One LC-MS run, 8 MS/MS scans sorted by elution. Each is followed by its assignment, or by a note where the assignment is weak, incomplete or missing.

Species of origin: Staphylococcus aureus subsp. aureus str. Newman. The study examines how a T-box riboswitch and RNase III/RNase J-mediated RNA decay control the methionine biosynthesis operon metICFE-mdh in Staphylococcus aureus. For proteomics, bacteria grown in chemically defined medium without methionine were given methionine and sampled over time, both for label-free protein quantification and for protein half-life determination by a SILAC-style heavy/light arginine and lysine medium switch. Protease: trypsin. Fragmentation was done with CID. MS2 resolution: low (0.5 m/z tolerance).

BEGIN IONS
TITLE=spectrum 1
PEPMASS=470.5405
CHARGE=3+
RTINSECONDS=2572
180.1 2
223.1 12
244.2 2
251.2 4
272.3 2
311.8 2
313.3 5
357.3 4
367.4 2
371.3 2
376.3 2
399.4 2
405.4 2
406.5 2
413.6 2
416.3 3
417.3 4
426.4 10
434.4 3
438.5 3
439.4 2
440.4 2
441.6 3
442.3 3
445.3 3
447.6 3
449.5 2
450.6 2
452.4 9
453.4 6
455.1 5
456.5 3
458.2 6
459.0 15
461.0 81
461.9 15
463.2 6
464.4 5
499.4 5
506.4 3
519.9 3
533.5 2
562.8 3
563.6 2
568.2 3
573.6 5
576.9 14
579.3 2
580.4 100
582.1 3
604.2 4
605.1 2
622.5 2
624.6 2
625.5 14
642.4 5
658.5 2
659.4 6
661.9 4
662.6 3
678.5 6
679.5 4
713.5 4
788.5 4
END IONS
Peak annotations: 313.3 (y3 +GAR[Label:13C(6)15N(4)]) | 499.4 (y4 +W) | 659.4 (y5 +C[Carbamidomethyl]) | 788.5 (y6 +E) | 576.9 (y9^2 +NIH) | 625.5 (y10^2 +P) | 622.5 (b5)
Call: C[Carbamidomethyl]PNIHEC[Carbamidomethyl]WGAR[Label:13C(6)15N(4)], probability 99%

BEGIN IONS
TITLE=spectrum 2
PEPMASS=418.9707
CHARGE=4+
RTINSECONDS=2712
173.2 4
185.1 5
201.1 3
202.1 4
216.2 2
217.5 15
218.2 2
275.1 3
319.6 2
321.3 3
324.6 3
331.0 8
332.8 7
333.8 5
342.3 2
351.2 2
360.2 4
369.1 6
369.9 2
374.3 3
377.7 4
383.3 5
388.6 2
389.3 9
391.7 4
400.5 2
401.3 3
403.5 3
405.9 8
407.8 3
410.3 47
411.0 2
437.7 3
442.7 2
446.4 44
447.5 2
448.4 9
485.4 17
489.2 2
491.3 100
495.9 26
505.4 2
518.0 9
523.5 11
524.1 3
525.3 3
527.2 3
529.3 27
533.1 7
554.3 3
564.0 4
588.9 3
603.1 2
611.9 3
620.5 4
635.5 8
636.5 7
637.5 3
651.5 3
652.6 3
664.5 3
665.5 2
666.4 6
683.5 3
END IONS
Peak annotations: 321.3 (y2 +K[Label:13C(6)15N(2)]R[Label:13C(6)15N(4)]) | 217.5 (y3^2 +L) | 389.3 (y6^2 +IDD) | 446.4 (y7^2 +N) | 495.9 (y8^2 +V) | 491.3 (y12^3) | 529.3 (y13^3 +N) | 202.1 (b2 +SN) | 485.4 (y12-H2O^3) | 523.5 (y13-H2O^3) | 448.4 (y11^3 or b8^2)
Call: SNER[Label:13C(6)15N(4)]GEVNIDDLK[Label:13C(6)15N(2)]R[Label:13C(6)15N(4)], probability 99%

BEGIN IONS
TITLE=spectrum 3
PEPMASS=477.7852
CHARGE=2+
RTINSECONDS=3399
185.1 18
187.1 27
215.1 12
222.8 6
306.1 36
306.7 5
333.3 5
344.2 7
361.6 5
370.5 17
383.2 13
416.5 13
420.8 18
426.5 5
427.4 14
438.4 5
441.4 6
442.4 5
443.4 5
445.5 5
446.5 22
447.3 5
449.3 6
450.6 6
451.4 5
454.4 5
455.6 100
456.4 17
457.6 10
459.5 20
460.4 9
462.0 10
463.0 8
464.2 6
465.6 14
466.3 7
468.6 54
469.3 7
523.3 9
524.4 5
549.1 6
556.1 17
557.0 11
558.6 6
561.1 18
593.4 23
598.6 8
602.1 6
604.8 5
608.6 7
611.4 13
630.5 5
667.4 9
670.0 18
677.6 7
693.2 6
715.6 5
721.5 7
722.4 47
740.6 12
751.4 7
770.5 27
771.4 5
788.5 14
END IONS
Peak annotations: 185.1 (y1 +R[Label:13C(6)15N(4)]) | 611.4 (y4 +FLR[Label:13C(6)15N(4)]) | 306.1 (y4^2) | 740.6 (y5 +E) | 427.4 (y6^2 +L) | 215.1 (b2 +TL) | 344.2 (b3 +E) | 770.5 (b6 +FLR[Label:13C(6)15N(4)]) | 333.3 (y2-H2O) | 187.1 (a2) | 468.6 (p-H2O^2) | 771.4 (b6 M+1)
Call: TLEFLR[Label:13C(6)15N(4)]R[Label:13C(6)15N(4)], probability 99%

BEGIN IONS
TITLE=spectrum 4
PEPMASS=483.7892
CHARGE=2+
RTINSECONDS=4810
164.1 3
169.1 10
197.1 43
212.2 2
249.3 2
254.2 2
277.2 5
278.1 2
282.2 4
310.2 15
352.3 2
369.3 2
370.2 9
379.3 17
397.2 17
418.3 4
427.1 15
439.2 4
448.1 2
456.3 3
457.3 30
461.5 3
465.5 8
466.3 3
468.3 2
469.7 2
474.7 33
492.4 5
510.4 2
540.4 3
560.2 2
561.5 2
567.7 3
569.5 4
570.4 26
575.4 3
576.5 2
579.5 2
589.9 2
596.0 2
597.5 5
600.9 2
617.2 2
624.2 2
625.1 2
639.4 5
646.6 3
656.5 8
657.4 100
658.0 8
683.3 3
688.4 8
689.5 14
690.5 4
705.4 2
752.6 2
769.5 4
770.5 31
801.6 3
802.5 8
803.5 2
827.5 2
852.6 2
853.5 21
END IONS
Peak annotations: 397.2 (y3 +IEK[Label:13C(6)15N(2)]) | 510.4 (y4 +I) | 853.5 (y8) | 427.1 (y8^2) | 457.3 (b5) | 570.4 (b6 +I) | 683.3 (b7 +I) | 379.3 (y3-H2O) | 492.4 (y4-H2O) | 369.3 (b4-NH3) | 439.2 (b5-H2O) | 474.7 (p-H2O^2)
Call: ISANAIIEK[Label:13C(6)15N(2)], probability 90%

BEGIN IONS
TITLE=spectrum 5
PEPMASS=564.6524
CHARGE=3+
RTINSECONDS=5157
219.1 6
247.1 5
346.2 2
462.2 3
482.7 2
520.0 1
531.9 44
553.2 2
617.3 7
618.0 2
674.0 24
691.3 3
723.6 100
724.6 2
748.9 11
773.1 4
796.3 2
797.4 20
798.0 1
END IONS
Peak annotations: 617.3 (y10^2) | 674.0 (y11^2 +I) | 723.6 (y12^2 +V) | 773.1 (y13^2 +V) | 247.1 (b2 +FV) | 346.2 (b3 +V) | 219.1 (a2)
Call: FVVIQDQALR[Label:13C(6)15N(4)]DELK[Label:13C(6)15N(2)], probability 90%

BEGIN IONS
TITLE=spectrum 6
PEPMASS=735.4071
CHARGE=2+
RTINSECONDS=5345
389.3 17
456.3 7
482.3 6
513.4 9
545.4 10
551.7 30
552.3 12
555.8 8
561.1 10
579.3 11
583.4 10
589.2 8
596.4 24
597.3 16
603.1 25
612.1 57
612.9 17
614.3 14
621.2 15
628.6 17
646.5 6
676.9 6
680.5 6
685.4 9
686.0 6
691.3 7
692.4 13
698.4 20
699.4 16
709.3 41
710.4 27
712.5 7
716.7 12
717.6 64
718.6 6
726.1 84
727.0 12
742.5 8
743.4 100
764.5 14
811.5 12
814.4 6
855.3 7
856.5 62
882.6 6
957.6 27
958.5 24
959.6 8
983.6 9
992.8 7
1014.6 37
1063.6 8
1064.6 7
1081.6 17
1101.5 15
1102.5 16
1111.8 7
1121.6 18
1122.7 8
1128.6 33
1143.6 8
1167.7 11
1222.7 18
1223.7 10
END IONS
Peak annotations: 389.3 (y3 +YAK[Label:13C(6)15N(2)]) | 545.4 (y5 +GV) | 646.5 (y6 +T) | 743.4 (y7 +P) | 856.5 (y8 +L) | 957.6 (y9 +T) | 1014.6 (y10 +G) | 1128.6 (y11 +N) | 456.3 (b4) | 513.4 (b5 +G) | 614.3 (b6 +T) | 1081.6 (b11) | 1111.8 (y11-NH3) | 596.4 (b6-H2O) | 709.3 (b7-H2O) | 1063.6 (b11-H2O) | 726.1 (p-H2O^2)
Call: IDINGTLPTGVYAK[Label:13C(6)15N(2)], probability 99%

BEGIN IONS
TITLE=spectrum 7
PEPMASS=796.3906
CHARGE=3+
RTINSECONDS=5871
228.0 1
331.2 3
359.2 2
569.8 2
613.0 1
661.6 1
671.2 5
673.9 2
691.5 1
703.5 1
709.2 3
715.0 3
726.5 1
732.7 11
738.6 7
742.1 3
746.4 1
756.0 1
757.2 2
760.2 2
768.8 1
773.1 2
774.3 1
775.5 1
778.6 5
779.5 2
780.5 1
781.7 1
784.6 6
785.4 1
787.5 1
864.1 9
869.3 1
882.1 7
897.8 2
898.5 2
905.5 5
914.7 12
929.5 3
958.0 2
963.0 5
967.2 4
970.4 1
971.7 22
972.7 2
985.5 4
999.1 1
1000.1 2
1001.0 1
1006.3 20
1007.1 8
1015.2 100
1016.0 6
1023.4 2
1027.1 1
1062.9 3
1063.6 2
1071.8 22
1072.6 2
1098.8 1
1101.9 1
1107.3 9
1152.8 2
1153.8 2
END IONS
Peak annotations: 742.1 (y13^2) | 864.1 (y15^2 +MI) | 914.7 (y16^2 +T) | 971.7 (y17^2 +N) | 1015.2 (y18^2 +S) | 1071.8 (y19^2 +I) | 715.0 (y19^3) | 1107.3 (y20^2 +A) | 738.6 (y20^3) | 359.2 (b4) | 905.5 (b9) | 1006.3 (y18-H2O^2 or y18-NH3^2)
Call: SSAISNTMIC[Carbamidomethyl]ALAQHNYELAGK[Label:13C(6)15N(2)], probability 90%

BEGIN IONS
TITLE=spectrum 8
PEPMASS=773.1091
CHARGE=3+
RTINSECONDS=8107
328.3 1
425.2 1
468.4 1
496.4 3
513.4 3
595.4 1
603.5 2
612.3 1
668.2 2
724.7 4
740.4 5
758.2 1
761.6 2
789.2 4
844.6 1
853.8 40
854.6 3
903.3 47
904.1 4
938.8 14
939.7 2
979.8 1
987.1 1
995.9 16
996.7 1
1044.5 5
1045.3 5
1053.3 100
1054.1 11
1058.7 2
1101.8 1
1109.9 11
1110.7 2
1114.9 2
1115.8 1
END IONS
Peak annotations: 740.4 (y8) | 1053.3 (y20^2) | 1109.9 (y21^2 +I) | 853.8 (b16^2) | 496.4 (b5-H2O)
Call: VIIMGHK[Label:13C(6)15N(2)]R[Label:13C(6)15N(4)]PDLDAIGAAIGVSR[Label:13C(6)15N(4)], probability 75% or anything else, probability 25%